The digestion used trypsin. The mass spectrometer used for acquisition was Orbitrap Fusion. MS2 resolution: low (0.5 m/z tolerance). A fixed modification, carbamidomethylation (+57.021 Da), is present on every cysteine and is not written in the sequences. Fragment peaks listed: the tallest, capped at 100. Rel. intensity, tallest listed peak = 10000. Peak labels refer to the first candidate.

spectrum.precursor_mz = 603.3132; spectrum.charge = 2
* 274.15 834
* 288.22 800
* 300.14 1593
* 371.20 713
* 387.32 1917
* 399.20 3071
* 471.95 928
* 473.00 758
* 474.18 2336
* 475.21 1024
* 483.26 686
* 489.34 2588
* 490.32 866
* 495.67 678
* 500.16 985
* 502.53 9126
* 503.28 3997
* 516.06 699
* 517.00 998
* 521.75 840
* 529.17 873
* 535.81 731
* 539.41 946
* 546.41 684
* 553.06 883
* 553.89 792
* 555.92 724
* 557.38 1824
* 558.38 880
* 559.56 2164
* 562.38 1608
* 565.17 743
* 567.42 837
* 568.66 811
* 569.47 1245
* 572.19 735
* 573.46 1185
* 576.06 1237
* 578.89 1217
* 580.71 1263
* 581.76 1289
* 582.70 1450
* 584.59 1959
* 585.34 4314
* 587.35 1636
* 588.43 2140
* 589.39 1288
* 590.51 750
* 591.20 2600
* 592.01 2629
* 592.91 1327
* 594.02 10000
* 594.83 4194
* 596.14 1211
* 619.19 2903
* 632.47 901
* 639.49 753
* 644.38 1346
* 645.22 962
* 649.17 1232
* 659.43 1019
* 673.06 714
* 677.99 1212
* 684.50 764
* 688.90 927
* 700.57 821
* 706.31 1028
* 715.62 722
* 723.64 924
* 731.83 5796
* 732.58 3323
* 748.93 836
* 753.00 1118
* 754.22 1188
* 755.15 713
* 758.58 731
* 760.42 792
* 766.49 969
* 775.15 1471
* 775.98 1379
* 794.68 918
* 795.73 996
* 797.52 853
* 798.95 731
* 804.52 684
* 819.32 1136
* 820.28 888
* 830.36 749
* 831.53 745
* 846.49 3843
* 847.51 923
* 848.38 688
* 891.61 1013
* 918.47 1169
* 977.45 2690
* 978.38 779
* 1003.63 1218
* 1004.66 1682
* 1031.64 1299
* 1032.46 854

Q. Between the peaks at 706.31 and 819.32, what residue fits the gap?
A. The difference is 113.01, which corresponds to leucine or isoleucine (L/I), residue mass 113.08.

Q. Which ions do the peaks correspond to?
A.
274.15 y2
387.32 y3
557.38 y5
644.38 y6
846.49 y8
977.45 y9
562.38 b5
649.17 b6
706.31 b7
819.32 b8
1031.64 b10
483.26 y4-NH3
594.02 parent-H2O++
558.38 y5 iso1
847.51 y8 iso1
978.38 y9 iso1
1032.46 b10 iso1

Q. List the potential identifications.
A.
#1 DLMDSSGLIVR | 0.99

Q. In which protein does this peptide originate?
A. Peptidase M20 dimerisation domain-containing protein (KP509_33G047900, A0A8T2QQI1), residues 85 to 95.